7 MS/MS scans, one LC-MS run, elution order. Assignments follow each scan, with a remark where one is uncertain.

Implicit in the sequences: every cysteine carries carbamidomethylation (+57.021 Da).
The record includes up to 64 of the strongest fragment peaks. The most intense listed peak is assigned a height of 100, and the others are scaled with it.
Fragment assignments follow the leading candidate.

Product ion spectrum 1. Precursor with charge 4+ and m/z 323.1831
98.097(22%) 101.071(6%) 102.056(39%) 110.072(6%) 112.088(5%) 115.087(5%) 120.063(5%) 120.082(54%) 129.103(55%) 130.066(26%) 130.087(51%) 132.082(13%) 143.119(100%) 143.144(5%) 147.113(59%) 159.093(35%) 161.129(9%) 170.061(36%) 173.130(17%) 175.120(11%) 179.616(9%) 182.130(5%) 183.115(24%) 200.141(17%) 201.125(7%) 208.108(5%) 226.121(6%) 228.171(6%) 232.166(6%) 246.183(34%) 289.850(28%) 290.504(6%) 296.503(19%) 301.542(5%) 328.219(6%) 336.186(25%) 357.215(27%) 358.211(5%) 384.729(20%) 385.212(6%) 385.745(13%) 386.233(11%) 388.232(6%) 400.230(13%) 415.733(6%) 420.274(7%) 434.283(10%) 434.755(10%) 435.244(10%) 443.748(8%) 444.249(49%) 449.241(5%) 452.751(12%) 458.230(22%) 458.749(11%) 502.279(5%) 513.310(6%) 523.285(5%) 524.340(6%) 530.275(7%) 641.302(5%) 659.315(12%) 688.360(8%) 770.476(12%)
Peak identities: 147.113 y(1)+, 246.183 y(2)+, 388.232 y(6)++, 452.751 y(7)++, 200.141 b(2)+, 336.186 b(5)++, 129.103 y(1)-H2O+, 130.087 y(1)-NH3+, 228.171 y(2)-H2O+, 357.215 y(3)-H2O+, 443.748 y(7)-H2O++, 182.130 b(2)-H2O+, 183.115 b(2)-NH3+, 449.241 b(7)-H2O++, 530.275 int. ERPF, 102.056 immonium E, 112.088 immonium R-NH3, 120.082 immonium F, 159.093 immonium W
Plausible peptides: {"GK(me)WERPFEVK": "85%", "other": "15%"}

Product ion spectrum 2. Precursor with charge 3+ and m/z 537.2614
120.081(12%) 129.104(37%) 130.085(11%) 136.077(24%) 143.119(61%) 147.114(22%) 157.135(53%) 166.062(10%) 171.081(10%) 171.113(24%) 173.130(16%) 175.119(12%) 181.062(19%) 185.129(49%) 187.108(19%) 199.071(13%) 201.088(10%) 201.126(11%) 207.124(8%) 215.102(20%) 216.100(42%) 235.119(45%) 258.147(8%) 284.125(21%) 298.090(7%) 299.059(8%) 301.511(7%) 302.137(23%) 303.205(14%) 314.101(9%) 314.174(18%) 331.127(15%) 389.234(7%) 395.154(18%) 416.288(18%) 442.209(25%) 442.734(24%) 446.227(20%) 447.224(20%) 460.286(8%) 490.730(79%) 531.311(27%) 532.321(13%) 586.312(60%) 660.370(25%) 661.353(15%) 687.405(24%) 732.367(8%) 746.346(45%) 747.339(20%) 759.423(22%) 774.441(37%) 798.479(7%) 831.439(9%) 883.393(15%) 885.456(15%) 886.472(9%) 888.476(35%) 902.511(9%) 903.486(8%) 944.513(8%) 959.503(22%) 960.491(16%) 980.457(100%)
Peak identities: 175.119 y(1)+, 586.312 y(5)+, 746.346 y(6)+, 883.393 y(7)+, 442.209 y(7)++, 980.457 y(8)+, 490.730 y(8)++, 216.100 b(2)+, 331.127 b(3)+, 199.071 b(2)-NH3+, 314.101 b(3)-NH3+, 284.125 int. DVS-H2O, 302.137 int. DVS, 395.154 int. PHC
Plausible peptides: {"SQDVSIPHCPAGWR": "99%"}

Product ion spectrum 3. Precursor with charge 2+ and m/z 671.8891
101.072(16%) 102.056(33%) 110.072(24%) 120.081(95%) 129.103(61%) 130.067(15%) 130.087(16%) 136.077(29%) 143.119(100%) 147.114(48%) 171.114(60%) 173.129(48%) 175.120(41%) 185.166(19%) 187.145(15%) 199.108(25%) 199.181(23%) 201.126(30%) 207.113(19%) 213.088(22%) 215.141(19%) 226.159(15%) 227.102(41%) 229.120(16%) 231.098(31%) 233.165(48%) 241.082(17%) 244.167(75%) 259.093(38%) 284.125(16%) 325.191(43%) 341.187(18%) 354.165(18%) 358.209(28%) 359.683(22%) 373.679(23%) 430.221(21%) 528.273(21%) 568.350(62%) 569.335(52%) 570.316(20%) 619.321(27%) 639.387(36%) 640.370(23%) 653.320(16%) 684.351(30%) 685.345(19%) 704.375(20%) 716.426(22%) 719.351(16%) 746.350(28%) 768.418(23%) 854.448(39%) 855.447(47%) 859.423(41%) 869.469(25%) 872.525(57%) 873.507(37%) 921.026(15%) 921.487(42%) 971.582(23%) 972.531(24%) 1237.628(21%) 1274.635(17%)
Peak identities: 147.114 y(1)+, 716.426 y(7)+, 872.525 y(8)+, 971.582 y(9)+, 259.093 b(2)+, 854.448 b(7)+, 129.103 y(1)-H2O+, 130.087 y(1)-NH3+, 201.126 y(2)-NH3+, 241.082 b(2)-H2O+, 354.165 b(3)-H2O+, 102.056 a(1)+, 231.098 a(2)+
Plausible peptides: {"EELVK(fo)NLGTIAK": "90%"}

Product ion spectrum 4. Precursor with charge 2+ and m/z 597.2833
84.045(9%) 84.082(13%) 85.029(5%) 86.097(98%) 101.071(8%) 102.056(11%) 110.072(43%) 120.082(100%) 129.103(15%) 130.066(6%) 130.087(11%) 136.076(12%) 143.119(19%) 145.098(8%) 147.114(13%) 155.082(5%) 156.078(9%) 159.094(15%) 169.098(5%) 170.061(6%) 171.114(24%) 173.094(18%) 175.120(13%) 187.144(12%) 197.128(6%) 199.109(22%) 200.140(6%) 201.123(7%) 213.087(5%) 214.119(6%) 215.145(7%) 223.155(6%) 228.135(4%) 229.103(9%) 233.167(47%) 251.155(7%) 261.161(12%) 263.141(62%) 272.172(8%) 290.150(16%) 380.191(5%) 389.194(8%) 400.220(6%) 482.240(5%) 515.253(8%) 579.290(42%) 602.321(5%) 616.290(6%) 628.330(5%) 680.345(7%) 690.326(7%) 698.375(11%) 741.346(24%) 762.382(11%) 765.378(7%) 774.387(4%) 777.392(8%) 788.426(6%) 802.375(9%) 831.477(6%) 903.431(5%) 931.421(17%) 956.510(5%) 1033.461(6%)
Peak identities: 263.141 y(2)+, 200.140 b(2)+, 515.253 b(5)+, 616.290 b(6)+, 802.375 b(7)+, 931.421 b(8)+, 84.045 immonium E-H2O, 84.082 immonium K-NH3, 102.056 immonium E, 120.082 immonium F, 159.094 immonium W
Plausible peptides: {"KAADETWEPF": "70%", "other": "30%"}

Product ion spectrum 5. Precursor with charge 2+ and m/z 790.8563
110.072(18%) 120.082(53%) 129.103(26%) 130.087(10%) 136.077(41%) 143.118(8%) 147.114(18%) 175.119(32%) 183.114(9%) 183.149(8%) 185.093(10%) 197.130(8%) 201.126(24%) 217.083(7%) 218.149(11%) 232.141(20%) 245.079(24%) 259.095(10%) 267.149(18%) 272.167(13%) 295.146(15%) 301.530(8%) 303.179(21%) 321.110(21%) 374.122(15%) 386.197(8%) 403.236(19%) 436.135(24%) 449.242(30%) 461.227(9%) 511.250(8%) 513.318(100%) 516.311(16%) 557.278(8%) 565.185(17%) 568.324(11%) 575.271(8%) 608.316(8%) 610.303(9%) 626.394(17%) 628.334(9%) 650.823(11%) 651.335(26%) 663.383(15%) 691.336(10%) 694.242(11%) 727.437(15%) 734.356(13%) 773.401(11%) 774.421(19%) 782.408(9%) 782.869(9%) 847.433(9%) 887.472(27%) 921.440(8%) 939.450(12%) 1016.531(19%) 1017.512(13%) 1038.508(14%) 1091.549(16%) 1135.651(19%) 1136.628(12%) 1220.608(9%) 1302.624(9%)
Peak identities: 175.119 y(1)+, 232.141 y(2)+, 303.179 y(3)+, 513.318 y(5)+, 626.394 y(6)+, 727.437 y(7)+, 887.472 y(8)+, 1016.531 y(9)+, 321.110 b(2)+, 436.135 b(3)+, 565.185 b(4)+, 374.122 int. EDE, 136.077 immonium Y
Plausible peptides: {"(fo)-YEDEECTLPIAGR": "90%"}

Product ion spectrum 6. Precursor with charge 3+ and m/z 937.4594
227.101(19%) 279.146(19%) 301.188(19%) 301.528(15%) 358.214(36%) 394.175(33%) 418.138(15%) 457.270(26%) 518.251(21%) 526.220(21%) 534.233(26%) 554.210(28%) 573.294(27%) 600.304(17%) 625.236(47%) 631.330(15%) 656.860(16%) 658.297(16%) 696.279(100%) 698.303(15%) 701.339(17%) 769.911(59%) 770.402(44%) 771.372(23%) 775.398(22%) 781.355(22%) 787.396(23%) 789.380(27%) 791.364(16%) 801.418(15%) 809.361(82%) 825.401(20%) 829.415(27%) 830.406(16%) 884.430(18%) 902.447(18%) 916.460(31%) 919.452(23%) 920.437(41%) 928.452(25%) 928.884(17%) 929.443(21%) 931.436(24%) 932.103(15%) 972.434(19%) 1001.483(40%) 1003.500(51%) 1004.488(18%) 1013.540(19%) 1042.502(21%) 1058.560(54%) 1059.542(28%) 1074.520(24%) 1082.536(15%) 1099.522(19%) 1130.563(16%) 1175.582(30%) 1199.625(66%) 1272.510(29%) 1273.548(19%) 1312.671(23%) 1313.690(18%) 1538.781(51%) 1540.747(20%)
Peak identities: 301.188 y(3)+, 358.214 y(4)+, 457.270 y(5)+, 701.339 y(7)+, 1199.625 y(12)+, 656.860 y(13)++, 1538.781 y(15)+, 769.911 y(15)++, 1001.483 y(19)++, 279.146 b(2)+, 394.175 b(3)+, 554.210 b(4)+, 625.236 b(5)+, 696.279 b(6)+, 809.361 b(7)+, 972.434 b(8)+, 1272.510 b(11)+, 791.364 b(7)-H2O+, 931.436 precursor-H2O+++, 227.101 int. EP, 418.138 int. DCAA
Plausible peptides: {"(fo)-HIDCAAIYGNEPEIGEALKEDVGPGK": "80%", "other": "20%"}

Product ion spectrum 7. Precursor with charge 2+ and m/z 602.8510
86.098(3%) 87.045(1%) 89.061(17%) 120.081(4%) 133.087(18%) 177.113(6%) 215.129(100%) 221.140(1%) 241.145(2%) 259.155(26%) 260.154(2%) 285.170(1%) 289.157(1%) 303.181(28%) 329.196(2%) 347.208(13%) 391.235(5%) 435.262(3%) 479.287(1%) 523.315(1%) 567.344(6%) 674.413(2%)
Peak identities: 674.413 y(6)+, 289.157 b(2)+, 329.196 y(6)-NH3++, 86.098 immonium L/I, 120.081 immonium F
Plausible peptides: {"(fo)-LFEISDIVIK": "40%", "other": "60%"}

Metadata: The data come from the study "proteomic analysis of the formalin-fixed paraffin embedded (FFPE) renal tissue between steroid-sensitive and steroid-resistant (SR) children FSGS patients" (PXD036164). The biological material was derived from Homo sapiens. Proteolysis: trypsin. These are HCD spectra acquired on Q Exactive HF.